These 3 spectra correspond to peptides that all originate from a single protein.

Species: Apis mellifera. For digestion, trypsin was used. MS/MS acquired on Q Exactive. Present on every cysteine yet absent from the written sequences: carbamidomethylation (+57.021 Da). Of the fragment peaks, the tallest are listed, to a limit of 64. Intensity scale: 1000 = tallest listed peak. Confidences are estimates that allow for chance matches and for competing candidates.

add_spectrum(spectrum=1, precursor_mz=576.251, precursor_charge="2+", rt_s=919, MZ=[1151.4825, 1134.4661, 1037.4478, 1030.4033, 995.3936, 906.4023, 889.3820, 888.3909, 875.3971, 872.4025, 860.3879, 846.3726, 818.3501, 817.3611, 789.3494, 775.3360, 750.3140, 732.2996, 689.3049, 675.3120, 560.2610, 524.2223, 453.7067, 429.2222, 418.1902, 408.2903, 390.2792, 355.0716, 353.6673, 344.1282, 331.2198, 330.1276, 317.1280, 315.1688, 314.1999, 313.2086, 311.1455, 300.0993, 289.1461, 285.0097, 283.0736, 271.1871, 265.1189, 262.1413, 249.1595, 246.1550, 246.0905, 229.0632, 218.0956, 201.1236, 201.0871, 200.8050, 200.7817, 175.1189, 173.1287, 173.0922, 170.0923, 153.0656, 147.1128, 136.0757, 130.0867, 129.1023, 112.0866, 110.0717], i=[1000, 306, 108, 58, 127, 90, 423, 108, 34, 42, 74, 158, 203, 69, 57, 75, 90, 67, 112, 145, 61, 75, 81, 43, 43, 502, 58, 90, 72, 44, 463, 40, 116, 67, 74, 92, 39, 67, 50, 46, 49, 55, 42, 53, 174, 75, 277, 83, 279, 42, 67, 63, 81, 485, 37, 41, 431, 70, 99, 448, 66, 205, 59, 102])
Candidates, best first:
#1 NMAEEMDRR - high
Annotation: imm R-NH3 = 112.09 | y1 = 175.12 | a2 = 218.10 | b2-NH3 = 229.06 | b2 = 246.09 | y4^2 = 289.15 | b3-NH3 = 300.10 | y2-H2O = 313.21 | b3 = 317.13 | internal AEE = 330.13 | y2 = 331.22 | y5^2 = 353.67 | y6^2 = 418.19 | y3-NH3 = 429.22 | y7^2 = 453.71 | y4-NH3 = 560.26 | y5-NH3 = 689.30 | y6-H2O = 817.36 | y6-NH3 = 818.35 | y7-H2O = 888.39 | y7-NH3 = 889.38 | y7 = 906.40 | y8 = 1037.45

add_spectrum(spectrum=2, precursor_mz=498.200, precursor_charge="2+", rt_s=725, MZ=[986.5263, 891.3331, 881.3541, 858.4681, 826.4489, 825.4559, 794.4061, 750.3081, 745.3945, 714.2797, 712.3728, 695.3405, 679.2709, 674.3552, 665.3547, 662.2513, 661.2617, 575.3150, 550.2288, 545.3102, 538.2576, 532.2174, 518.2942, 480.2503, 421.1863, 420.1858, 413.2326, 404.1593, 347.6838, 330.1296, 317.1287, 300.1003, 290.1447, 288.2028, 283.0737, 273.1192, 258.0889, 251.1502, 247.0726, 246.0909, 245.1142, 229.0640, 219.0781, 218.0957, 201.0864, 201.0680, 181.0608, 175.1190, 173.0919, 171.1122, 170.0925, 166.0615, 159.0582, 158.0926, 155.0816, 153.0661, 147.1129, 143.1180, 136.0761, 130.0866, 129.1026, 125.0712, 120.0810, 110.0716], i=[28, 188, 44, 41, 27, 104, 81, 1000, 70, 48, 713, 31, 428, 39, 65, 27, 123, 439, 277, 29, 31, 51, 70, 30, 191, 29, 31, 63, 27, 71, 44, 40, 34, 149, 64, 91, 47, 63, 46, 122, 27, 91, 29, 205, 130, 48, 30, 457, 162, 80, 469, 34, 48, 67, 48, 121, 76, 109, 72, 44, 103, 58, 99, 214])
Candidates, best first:
#1 NMAEEMDR - high
Annotation: y1-NH3 = 158.09 | internal AE-CO = 173.09 | y1 = 175.12 | internal AE = 201.09 | a2 = 218.10 | internal MD-CO = 219.08 | b2-NH3 = 229.06 | b2 = 246.09 | internal MD = 247.07 | y2-NH3 = 273.12 | y2 = 290.14 | b3-NH3 = 300.10 | b3 = 317.13 | internal AEE = 330.13 | y3-NH3 = 404.16 | y3 = 421.19 | y4-H2O = 532.22 | y4 = 550.23 | y5-H2O = 661.26 | y5-NH3 = 662.25 | y5 = 679.27 | y6 = 750.31 | y7 = 881.35

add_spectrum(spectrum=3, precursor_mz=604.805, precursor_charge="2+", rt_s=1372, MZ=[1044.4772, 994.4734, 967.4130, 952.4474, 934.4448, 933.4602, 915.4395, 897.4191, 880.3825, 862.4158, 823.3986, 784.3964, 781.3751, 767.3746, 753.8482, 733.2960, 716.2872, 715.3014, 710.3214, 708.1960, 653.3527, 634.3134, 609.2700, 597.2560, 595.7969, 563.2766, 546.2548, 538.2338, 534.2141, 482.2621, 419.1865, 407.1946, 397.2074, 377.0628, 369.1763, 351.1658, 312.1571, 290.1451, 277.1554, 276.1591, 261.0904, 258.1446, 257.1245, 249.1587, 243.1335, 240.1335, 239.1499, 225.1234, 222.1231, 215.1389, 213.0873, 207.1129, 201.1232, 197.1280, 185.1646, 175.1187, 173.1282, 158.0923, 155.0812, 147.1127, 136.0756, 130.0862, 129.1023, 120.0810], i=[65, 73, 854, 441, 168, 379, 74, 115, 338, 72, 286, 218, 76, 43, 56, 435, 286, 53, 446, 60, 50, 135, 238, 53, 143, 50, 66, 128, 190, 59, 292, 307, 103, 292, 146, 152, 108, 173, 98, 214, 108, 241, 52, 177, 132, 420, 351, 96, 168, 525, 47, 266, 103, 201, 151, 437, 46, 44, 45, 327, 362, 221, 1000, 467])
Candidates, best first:
#1 QKELTAMMEK - high
Annotation: y1-H2O = 129.10 | y1-NH3 = 130.09 | y1 = 147.11 | b2-H2O = 239.15 | b2-NH3 = 240.13 | y2-H2O = 258.14 | y2 = 276.16 | b3-NH3 = 369.18 | y3 = 407.19 | b4-NH3 = 482.26 | y4 = 538.23 | prec-H2O^2 = 595.80 | y5 = 609.27 | b6-H2O = 653.35 | y6 = 710.32 | b7-H2O = 784.40 | y7 = 823.40 | b8-H2O = 915.44 | b8 = 933.46 | y8-H2O = 934.44 | y8 = 952.45 | b9-H2O = 1044.48
Probably co-isolated: ELSFQADEDR (2+, m/z 605.27): y1 = 175.12 | b2 = 243.13 | y2 = 290.15 | y3 = 419.19 | y4 = 534.21 | y7 = 880.38 | y8 = 967.41

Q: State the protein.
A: Moesin/ezrin/radixin homolog 1 (LOC412799, A0A7M7LRJ2).

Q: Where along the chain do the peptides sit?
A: NMAEEMDR (358-365), NMAEEMDRR (358-366), QKELTAMMEK (398-407).

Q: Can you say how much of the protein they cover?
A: They cover 19 of 584 residues (3%).